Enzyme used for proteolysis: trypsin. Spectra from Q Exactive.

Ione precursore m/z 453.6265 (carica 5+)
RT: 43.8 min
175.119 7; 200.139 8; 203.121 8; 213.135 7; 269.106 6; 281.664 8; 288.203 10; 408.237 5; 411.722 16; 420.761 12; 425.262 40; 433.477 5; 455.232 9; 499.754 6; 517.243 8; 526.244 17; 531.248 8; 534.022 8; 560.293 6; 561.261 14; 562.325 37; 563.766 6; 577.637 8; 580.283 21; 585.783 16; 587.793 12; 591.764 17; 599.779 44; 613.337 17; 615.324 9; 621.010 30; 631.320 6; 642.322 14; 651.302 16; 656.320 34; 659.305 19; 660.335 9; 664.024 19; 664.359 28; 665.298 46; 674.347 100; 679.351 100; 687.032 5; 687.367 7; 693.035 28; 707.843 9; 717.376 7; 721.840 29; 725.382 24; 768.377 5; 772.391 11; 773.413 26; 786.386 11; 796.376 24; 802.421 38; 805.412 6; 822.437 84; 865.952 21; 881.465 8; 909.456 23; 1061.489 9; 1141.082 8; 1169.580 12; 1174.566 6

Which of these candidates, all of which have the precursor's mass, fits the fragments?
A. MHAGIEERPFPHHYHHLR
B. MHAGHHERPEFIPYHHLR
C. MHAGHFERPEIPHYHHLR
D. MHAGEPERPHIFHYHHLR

Option B, MHAGHHERPEFIPYHHLR.

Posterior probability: 99%
Fragment assignments:
y1 175.119
y2 288.203
y3 425.262
y3++ 213.135
y4 562.325
y4++ 281.664
y5 725.382
y6 822.437
y6++ 411.722
y13++ 865.952
y13+++ 577.637
y15+++ 642.322
b2 269.106
b10++ 591.764
b11++ 665.298
b12++ 721.840
y3-NH3 408.237
y6-NH3 805.412